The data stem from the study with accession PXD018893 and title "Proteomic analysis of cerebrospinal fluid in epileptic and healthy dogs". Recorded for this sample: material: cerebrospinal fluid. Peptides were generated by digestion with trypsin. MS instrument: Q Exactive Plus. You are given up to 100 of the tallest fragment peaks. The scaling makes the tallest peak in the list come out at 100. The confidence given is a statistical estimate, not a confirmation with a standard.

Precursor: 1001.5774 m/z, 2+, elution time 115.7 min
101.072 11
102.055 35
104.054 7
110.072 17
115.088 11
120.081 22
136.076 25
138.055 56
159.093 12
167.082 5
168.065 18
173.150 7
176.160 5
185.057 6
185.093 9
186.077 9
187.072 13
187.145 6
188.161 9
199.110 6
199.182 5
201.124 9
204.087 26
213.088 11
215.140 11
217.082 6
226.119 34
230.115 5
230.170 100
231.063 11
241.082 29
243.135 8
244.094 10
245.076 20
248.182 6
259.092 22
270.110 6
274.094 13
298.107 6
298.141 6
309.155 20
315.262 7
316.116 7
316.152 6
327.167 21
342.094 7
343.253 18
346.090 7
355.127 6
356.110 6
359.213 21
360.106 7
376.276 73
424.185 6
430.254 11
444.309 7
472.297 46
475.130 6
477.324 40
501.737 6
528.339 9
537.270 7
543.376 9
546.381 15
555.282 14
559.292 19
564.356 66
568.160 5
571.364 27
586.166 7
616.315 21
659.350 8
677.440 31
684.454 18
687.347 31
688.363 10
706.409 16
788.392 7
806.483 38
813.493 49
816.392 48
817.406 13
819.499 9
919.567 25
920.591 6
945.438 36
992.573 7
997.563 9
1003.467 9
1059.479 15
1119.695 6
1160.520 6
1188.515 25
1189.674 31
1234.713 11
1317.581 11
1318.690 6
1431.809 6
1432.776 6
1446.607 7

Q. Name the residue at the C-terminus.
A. Lysine [K].

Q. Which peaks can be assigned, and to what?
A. 376.28 = y1 +K(tmt) | 546.38 = y3 +GL | 706.41 = y4 +C(cam) | 819.50 = y5 +L | 1189.67 = y8 +PSW | 1318.69 = y9 +E | 1431.81 = y10 +L | 343.25 = b1 +(tmt)-L | 472.30 = b2 +E | 571.36 = b3 +V | 684.45 = b4 +L | 813.49 = b5 +E | 997.56 = b7 +PS | 315.26 = a1 | 444.31 = a2 | 543.38 = a3 | 992.57 = precursor-H2O 2+ | 102.06 = immonium E | 159.09 = immonium W | 230.17 = intact tag

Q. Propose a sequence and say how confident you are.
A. (tmt)-LEVLEPSWLC(cam)GLK(tmt) (confidence 99%)

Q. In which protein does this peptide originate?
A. Leucine rich alpha-2-glycoprotein 1 (LRG1, A0A8I3NTN1), residues 159 to 171 (shared; other genes: 1).

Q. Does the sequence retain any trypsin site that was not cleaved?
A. None were missed.

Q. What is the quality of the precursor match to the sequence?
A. The error is +1.4 ppm relative to the theoretical m/z of 1001.5760.

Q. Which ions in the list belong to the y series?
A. y1, y3, y4, y5, y8, y9 and y10.